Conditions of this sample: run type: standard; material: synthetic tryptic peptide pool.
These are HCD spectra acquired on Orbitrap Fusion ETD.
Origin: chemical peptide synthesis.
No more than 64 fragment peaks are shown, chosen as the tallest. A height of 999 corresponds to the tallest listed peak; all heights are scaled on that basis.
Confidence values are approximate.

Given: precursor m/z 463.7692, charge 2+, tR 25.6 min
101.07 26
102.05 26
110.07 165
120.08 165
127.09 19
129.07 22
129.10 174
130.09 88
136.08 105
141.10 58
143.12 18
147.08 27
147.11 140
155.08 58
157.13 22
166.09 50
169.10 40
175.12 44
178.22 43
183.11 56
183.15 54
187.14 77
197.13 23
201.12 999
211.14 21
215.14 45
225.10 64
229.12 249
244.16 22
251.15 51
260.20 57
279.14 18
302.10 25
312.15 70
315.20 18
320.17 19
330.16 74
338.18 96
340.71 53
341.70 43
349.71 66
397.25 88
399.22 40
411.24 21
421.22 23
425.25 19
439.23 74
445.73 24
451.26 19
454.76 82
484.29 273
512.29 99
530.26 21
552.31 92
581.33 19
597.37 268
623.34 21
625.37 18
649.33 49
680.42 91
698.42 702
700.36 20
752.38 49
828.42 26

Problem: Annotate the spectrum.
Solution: 201.12 a2, 698.42 y6, 484.29 y4, 597.37 y5, 229.12 b2, 129.10 y1-H2O, 110.07 imm H, 147.11 y1, 338.18 ISH internal, 397.25 y3, 130.09 y1-NH3, 454.76 parent-H2O²⁺, 187.14 LT-CO internal, 439.23 TISH internal, 330.16 b3, 312.15 b3-H2O, 349.71 y6²⁺, 225.10 SH internal, 260.20 y2, 340.71 y6-H2O²⁺, 251.15 HI internal, 649.33 b6-H2O, 215.14 LT internal, 197.13 LT-H2O internal, 320.17 ISH-H2O internal, 451.26 ISHI internal

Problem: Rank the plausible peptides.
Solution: DLTISHIK, very strong, 99%

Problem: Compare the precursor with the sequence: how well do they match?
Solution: Calc. m/z 463.7689, error +0.6 ppm.

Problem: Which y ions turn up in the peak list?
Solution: y1, y2, y3, y4, y5 and y6.